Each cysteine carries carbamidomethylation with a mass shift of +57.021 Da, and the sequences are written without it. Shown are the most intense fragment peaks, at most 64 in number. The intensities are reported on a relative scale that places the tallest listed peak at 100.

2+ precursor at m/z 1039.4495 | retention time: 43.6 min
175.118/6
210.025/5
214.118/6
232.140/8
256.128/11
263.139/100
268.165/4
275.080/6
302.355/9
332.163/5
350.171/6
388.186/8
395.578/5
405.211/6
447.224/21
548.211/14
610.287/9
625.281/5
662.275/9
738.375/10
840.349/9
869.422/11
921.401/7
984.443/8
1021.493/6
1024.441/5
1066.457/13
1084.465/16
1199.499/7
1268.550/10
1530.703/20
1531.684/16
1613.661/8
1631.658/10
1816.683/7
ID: SSVNCPFSSQDMKYPSPF (confidence 0.99)
Molecular formula: C91H132N22O30S2
Matched intensity: 67%
Backbone bonds with an ion: 9 of 17
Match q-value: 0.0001
Protein: ATP-dependent RNA helicase A (DHX9, Q08211)
Measured neutral mass: 2076.884 Da
Cleavage: one end was not made by the enzyme
Order not fixed by the main ion series: S1-N4, P6-Q10, P17-F18
Ions assigned:
175.118/6 ?
210.025/5 ?
214.118/6 internal-VN
232.140/8 ?
256.128/11 b(3)-H2O
263.139/100 y(2)
268.165/4 ?
275.080/6 internal-NC
302.355/9 ?
332.163/5 y(3)-H2O
350.171/6 y(3)
388.186/8 b(4)
395.578/5 ?
405.211/6 ?
447.224/21 y(4)
548.211/14 b(5)
610.287/9 y(5)
625.281/5 ?
662.275/9 internal-PFSSQD
738.375/10 y(6)
840.349/9 ?
869.422/11 y(7)
921.401/7 ?
984.443/8 y(8)
1021.493/6 ?
1024.441/5 ?
1066.457/13 ?
1084.465/16 ?
1199.499/7 ?
1268.550/10 y(11)-H2O
1530.703/20 y(13)
1531.684/16 ?
1613.661/8 b(14)-H2O
1631.658/10 b(14)
1816.683/7 ?

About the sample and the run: The sample was taken from Homo sapiens. Gradient fraction 9 was acetone/TCA precipitated and digested with LysC/trypsin, then run on nanoLC-Q Exactive HF (90 min C18, DDA, 3 injections). FLAG IP eluates were in-gel digested and run on a Q Exactive. Digest: trypsin.